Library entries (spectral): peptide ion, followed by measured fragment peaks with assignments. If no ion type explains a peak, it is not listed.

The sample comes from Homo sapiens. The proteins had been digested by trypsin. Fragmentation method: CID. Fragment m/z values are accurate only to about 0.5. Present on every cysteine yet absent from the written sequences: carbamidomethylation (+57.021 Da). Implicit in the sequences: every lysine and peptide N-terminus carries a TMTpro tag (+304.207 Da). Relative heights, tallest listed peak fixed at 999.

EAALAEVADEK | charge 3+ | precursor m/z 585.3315
380.70 ... 69 "b_5^2"
445.18 ... 270 "b_6^2"
451.32 ... 850 "y_1"
452.25 ... 109 "y_1 M+1"
494.77 ... 955 "b_7^2"
530.30 ... 999 "b_8^2"
562.30 ... 104 "y_2-H2O"
576.41 ... 128 "b_3"
580.32 ... 123 "y_2"
652.32 ... 322 "b_10^2"
677.40 ... 143 "y_3-H2O"
689.37 ... 74 "b_4"
695.36 ... 549 "y_3"
696.33 ... 124 "y_3 M+1"
748.42 ... 90 "y_4-H2O"
760.48 ... 96 "b_5"
766.38 ... 241 "y_4"
767.30 ... 55 "y_4 M+1"
889.43 ... 200 "b_6"
890.48 ... 77 "b_6 M+1"
988.55 ... 73 "b_7"
Assignment confidence: 99%

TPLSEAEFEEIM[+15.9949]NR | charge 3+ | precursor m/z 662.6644
289.15 ... 225 "y_2"
406.25 ... 390 "b_1"
436.15 ... 648 "y_3"
516.72 ... 711 "b_7^2"
549.22 ... 557 "y_4"
550.31 ... 203 "y_4 M+1"
590.28 ... 999 "b_8^2"
616.40 ... 275 "b_3"
678.34 ... 551 "y_5"
679.28 ... 267 "y_5 M+1"
719.32 ... 342 "b_10^2"
775.85 ... 422 "b_11^2"
807.36 ... 532 "y_6"
808.40 ... 218 "y_6 M+1"
832.46 ... 331 "b_5"
849.83 ... 296 "b_12^2"
903.47 ... 202 "b_6"
954.44 ... 286 "y_7"
955.41 ... 213 "y_7 M+1"
1032.51 ... 620 "b_7"
1033.55 ... 377 "b_7 M+1"
Assignment confidence: 99%

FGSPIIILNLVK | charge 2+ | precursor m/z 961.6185
451.21 ... 999 "y_1"
509.29 ... 204 "b_2"
550.37 ... 375 "y_2"
596.32 ... 602 "b_3"
777.46 ... 308 "y_4"
806.47 ... 617 "b_5"
890.53 ... 348 "y_5"
919.53 ... 860 "b_6"
952.53 ... 479 "prec-H2O^2"
1003.66 ... 560 "y_6"
1032.67 ... 691 "b_7"
1116.76 ... 466 "y_7"
1145.63 ... 239 "b_8"
1259.72 ... 256 "b_9"
1326.95 ... 781 "y_9"
1327.87 ... 298 "y_9 M+1"
1372.89 ... 554 "b_10"
1373.80 ... 279 "b_10 M+1"
1470.97 ... 430 "y_11"
1471.91 ... 695 "b_11"
1472.84 ... 440 "b_11 M+1"
Assignment confidence: 99%